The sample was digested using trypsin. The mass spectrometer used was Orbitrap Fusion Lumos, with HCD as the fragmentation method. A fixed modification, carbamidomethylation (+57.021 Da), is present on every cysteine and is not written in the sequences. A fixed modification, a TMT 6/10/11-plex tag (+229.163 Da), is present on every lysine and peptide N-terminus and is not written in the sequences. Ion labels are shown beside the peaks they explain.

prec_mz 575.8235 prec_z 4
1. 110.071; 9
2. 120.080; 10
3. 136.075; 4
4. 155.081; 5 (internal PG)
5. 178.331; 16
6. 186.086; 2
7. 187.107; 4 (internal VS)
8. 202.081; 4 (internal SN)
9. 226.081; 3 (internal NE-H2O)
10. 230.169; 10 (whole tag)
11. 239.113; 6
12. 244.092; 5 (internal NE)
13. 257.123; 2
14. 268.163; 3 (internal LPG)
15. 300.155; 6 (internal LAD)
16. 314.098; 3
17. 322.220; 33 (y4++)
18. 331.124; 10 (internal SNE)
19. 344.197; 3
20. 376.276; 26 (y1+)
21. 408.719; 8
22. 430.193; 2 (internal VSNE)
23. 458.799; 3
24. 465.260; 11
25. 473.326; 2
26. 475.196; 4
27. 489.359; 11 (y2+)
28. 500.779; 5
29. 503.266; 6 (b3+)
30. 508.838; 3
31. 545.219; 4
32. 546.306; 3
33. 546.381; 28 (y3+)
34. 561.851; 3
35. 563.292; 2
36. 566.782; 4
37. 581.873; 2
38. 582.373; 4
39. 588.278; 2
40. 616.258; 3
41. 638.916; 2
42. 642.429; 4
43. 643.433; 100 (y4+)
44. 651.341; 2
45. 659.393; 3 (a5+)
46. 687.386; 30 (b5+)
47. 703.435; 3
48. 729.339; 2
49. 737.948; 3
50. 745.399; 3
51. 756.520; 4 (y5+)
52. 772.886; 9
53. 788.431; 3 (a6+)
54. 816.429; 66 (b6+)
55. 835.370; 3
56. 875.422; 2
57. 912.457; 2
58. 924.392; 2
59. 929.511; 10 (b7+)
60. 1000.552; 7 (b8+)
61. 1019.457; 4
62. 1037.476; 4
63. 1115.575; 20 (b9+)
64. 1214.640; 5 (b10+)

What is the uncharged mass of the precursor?
Using (m/z − 1.00728) × 4, the mass is 2299.265 Da.

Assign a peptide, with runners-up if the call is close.
SEGALELADVSNELPGLK
How sure: very strong, 99%
Other possibilities: none

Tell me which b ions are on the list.
b3, b5, b6, b7, b8, b9 and b10.

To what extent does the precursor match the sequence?
Against the calculated m/z of 575.8242, the error is -1.2 ppm.